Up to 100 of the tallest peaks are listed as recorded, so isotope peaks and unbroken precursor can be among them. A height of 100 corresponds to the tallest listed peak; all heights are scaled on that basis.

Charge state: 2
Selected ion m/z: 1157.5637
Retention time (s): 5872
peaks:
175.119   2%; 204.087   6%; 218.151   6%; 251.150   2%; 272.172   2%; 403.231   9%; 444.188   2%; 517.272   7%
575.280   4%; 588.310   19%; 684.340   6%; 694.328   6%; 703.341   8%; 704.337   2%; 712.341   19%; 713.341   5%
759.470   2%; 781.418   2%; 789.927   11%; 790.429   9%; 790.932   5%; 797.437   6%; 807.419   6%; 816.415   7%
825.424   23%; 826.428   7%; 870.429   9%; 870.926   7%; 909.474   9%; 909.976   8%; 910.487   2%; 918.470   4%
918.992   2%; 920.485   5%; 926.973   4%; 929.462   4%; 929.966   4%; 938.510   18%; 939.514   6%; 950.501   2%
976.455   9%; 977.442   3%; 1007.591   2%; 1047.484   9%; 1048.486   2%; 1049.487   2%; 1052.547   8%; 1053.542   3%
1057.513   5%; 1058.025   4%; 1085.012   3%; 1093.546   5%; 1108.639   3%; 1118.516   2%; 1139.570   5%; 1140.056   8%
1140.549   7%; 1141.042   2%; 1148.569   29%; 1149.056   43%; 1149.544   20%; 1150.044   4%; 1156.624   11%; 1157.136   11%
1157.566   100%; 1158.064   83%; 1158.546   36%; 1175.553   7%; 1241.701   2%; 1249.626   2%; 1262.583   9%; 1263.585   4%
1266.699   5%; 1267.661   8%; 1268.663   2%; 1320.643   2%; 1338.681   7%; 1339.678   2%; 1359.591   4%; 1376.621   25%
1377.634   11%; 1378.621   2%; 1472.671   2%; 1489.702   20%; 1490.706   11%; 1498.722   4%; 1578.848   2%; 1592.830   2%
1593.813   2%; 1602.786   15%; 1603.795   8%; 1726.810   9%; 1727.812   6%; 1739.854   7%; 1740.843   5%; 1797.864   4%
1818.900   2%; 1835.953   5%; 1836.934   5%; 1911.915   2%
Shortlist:
* EAGGFLHLINSGAAC[Carbamidomethyl]LDANGQAK | 99%
Intensity explained: 74%; Bond coverage: 17 of 22; Residues whose order the peaks leave open: E1-A2, G3-F5, G20-Q21, A22-K23
Fragment annotation: 218.151 = y2 | 251.150 = int. LH | 403.231 = y4 | 444.188 = b5-H2O | 517.272 = y5 | 575.280 = b6 | 588.310 = y6 | 694.328 = b7-H2O | 703.341 = y7 | 712.341 = b7 | 713.341 = b7 13C | 807.419 = b8-H2O | 816.415 = y8 | 825.424 = b8 | 826.428 = b8 13C | 870.429 = y17^2 | 870.926 = y17^2 13C | 918.470 = y18-NH3^2 | 920.485 = b9-H2O | 926.973 = y18^2 | 938.510 = b9 | 939.514 = b9 13C | 976.455 = y9 | 1047.484 = y10 | 1048.486 = y10 13C | 1049.487 = y10 13C2 | 1052.547 = b10 | 1053.542 = b10 13C | 1057.513 = y21^2 | 1118.516 = y11 | 1139.570 = b11 | 1148.569 = parent-H2O^2 | 1149.056 = parent-NH3^2 | 1157.566 = parent^2 | 1158.064 = parent^2 13C | 1175.553 = y12 | 1249.626 = b13-H2O | 1262.583 = y13 | 1263.585 = y13 13C | 1267.661 = b13 | 1268.663 = b13 13C | 1338.681 = b14 | 1339.678 = b14 13C | 1359.591 = y14-NH3 | 1376.621 = y14 | 1377.634 = y14 13C | 1472.671 = y15-NH3 | 1489.702 = y15 | 1490.706 = y15 13C | 1498.722 = b15 | 1593.813 = b16-H2O | 1602.786 = y16 | 1603.795 = y16 13C | 1726.810 = b17 | 1727.812 = b17 13C | 1739.854 = y17 | 1740.843 = y17 13C | 1797.864 = b18 | 1911.915 = b19

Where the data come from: Protein digestion was performed with trypsin.